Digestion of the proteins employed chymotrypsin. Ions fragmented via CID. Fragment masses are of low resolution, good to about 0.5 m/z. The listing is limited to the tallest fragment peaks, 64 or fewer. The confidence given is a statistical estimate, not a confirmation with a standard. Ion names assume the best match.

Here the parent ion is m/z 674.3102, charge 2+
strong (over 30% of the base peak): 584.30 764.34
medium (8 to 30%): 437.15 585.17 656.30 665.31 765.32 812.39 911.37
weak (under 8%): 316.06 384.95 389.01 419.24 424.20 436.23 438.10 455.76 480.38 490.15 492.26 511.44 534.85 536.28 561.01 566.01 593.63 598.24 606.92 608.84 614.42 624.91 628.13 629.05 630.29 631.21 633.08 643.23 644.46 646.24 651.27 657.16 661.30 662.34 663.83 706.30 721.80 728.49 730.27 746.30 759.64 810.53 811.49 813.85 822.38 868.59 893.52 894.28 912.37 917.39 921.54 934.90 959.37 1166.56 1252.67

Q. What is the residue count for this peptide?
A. 12 residues long.

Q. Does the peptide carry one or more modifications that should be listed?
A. No, none to report.

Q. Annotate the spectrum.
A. y4-H2O at 419.24, y4 at 437.15, y4 isotope at 438.10, b5 at 536.28, y5 at 584.30, y5 isotope at 585.17, b6 at 651.27, prec-H2O^2+ at 665.31, b7-H2O at 746.30, b7 at 764.34, b7 isotope at 765.32, y7 at 812.39, b8 at 911.37, b8 isotope at 912.37, y8 at 959.37, b11 at 1166.56

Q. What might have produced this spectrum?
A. SSDVFDIFPGTY
Conf.: 0.99
Next best: -

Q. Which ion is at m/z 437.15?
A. You are looking at y4 at m/z 437.15, which corresponds to the last 4 residues (PGTY), charge 1+.

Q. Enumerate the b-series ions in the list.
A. b5, b6, b7, b8 and b11.

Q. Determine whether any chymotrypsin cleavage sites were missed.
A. missed=1; after F5.

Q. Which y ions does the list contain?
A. y4, y5, y7 and y8.